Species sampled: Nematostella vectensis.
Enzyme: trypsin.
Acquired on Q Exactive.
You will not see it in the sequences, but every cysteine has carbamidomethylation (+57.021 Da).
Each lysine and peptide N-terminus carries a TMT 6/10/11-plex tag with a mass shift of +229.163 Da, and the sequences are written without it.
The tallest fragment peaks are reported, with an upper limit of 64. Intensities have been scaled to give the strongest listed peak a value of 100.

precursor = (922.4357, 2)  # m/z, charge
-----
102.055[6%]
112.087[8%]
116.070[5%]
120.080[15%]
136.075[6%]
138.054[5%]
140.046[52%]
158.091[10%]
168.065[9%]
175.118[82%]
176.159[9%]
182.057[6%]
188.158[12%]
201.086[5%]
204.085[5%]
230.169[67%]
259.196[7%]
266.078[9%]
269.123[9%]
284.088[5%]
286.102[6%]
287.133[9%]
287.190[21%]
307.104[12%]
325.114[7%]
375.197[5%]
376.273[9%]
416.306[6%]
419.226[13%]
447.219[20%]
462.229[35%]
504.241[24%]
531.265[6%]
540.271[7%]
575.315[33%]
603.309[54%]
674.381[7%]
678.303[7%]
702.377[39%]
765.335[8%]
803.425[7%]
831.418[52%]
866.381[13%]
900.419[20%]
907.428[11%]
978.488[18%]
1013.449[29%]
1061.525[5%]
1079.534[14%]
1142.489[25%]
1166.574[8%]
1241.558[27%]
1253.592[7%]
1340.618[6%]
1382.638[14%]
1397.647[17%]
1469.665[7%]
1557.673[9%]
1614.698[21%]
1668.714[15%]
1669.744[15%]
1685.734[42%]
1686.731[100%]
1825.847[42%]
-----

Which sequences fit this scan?
GCGVVEFTSSESAER
Assignment confidence: high, 99%

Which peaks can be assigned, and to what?
y1 = 175.118; tag ion = 230.169; b4 = 603.309; b6 = 831.418; b5 = 702.377; y4 = 462.229; a4 = 575.315; y9 = 1013.449; y11 = 1241.558; y10 = 1142.489; b3 = 504.241; b1 = 287.190; b2 = 447.219; b7 = 978.488; y13 = 1397.647; Imm-F = 120.080; b14 = 1669.744; b11 = 1382.638; b8 = 1079.534; y8 = 866.381; a2 = 419.226; y1-NH3 = 158.091; y2-NH3 = 287.133; y14 = 1557.673; y7 = 765.335; Imm-R-NH3 = 112.087; b9 = 1166.574; y6 = 678.303; b10 = 1253.592; a1 = 259.196; a6 = 803.425; a5 = 674.381; b12 = 1469.665; y12 = 1340.618; Imm-E = 102.055; y3 = 375.197; int AE = 201.086; b8-H2O = 1061.525

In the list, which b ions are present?
b1, b2, b3, b4, b5, b6, b7, b8, b9, b10, b11, b12 and b14.